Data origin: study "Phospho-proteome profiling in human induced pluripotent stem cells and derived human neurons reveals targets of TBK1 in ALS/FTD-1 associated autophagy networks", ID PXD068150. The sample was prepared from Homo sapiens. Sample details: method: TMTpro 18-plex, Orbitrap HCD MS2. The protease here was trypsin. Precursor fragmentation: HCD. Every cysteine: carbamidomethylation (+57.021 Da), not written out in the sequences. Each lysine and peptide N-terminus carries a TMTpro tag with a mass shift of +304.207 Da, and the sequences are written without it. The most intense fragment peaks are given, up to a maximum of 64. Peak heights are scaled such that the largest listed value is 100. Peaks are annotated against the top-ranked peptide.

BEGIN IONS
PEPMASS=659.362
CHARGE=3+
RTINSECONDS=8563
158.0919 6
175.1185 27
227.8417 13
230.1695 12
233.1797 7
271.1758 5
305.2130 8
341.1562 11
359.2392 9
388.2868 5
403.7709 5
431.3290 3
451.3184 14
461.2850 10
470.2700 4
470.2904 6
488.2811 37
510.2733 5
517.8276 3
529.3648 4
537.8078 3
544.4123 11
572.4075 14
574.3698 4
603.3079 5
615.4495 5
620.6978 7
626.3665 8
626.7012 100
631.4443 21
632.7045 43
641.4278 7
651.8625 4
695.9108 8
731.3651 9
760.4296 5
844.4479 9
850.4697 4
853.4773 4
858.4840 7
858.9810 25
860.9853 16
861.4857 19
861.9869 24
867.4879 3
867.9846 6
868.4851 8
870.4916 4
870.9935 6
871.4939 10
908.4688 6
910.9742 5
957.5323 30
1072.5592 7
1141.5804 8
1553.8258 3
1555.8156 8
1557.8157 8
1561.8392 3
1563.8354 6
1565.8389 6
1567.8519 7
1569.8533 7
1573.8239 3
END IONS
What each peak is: 175.12 [y1 +R] | 359.24 [y3 +AL] | 488.28 [y4 +E] | 603.31 [y5 +D] | 731.37 [y6 +Q] | 844.45 [y7 +I] | 957.53 [y8 +L] | 1072.56 [y9 +D] | 510.27 [b3²⁺ +KS(ph)D] | 158.09 [y1-NH3] | 271.18 [y2-NH3] | 470.27 [y4-H2O] | 1141.58 [y10-H3PO4] | 403.77 [b2-H3PO4²⁺] | 461.29 [b3-H3PO4²⁺] | 517.83 [b4-H3PO4²⁺] | 574.37 [b5-H3PO4²⁺] | 695.91 [b7-H3PO4²⁺] | 760.43 [b8-H3PO4²⁺] | 626.70 [parent-H3PO4³⁺] | 305.21 [cleaved tag]
Matches:
1. KS(ph)DLIQDEALR 0.99
Chemical formula: C70[13C]14H145N18[15N]4O29P | Bonds covered: 8 of 10 | Residues whose order the peaks leave open: K1-S2, A9-L10